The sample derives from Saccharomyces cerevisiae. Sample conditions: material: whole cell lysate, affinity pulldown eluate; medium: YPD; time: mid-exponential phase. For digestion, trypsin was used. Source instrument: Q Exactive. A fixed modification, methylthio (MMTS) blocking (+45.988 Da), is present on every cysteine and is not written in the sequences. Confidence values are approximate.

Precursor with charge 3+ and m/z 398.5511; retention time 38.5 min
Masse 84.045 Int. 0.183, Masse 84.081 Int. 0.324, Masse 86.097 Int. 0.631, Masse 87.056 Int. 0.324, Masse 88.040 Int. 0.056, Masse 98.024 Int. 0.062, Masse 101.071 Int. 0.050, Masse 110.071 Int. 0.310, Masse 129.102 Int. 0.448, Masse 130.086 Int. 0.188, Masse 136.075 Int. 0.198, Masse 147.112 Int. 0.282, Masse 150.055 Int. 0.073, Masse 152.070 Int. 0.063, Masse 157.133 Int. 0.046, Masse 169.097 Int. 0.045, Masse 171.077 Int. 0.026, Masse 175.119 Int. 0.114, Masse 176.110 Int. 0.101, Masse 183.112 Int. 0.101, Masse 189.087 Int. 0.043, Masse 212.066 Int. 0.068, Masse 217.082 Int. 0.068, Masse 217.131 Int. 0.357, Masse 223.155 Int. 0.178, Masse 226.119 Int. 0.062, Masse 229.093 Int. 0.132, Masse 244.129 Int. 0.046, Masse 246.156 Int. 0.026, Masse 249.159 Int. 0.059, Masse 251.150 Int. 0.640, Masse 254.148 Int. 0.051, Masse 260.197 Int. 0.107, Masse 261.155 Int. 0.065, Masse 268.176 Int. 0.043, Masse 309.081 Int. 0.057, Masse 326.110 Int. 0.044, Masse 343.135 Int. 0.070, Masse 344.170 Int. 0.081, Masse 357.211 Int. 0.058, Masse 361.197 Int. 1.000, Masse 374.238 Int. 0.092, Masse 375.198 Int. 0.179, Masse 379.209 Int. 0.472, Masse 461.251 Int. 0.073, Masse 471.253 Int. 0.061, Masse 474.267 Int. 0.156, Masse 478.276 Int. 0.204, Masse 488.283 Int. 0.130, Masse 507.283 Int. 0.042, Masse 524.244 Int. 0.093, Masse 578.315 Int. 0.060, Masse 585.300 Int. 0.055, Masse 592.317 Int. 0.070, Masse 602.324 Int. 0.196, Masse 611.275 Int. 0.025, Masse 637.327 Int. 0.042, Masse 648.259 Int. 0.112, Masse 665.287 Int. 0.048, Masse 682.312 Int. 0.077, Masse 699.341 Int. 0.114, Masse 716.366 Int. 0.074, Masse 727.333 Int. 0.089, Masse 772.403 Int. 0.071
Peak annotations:
ion	m/z
y1	147.112
y2	260.197
y3	374.238
y4	488.283
y5	602.324
y6	716.366
b2	251.150
b3	379.209
b4	478.276
b5	592.317
y1-H2O	129.102
y1-NH3	130.086
y3-NH3	357.211
y4-NH3	471.253
y5-NH3	585.300
y6-NH3	699.341
b3-H2O	361.197
b4-NH3	461.251
a2	223.155
int. NN	229.093
int. NNN	343.135
imm. Q-NH3	84.045
imm. K-NH3	84.081
imm. L/I	86.097
imm. N	87.056
imm. Q	101.071
imm. H	110.071
Interpretation: HLQVNNNNLK
Certainty: 99%
Share of listed intensity explained: 69%
Backbone bonds with an ion: 8 of 9
Taxon: Saccharomyces cerevisiae
Order taken from the database: H1-L2